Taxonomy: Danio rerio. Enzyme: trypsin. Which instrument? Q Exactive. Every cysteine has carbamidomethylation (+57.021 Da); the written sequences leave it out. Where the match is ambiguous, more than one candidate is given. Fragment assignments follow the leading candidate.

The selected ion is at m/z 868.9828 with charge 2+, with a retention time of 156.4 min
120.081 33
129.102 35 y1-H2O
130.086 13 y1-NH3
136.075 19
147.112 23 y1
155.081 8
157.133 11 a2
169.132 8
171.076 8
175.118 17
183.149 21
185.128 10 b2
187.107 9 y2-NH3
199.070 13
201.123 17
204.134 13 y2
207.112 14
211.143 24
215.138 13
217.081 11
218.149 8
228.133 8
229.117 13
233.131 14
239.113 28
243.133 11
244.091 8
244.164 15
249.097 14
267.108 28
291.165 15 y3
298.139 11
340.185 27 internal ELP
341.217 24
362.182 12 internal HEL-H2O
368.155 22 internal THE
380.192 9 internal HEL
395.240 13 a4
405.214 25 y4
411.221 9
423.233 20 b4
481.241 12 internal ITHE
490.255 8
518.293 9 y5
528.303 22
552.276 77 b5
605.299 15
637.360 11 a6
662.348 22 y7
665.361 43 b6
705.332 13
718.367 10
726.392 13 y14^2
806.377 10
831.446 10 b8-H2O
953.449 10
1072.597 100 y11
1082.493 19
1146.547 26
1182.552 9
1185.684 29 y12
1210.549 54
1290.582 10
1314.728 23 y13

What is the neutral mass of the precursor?
Applying (m/z − 1.00728) × 2 yields 1735.951 Da.

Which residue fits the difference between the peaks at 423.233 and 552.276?
The two peaks differ by 129.043; this matches glutamate (E), residue mass 129.043.

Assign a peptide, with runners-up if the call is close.
  AITHELPSLLGSINSGK: confident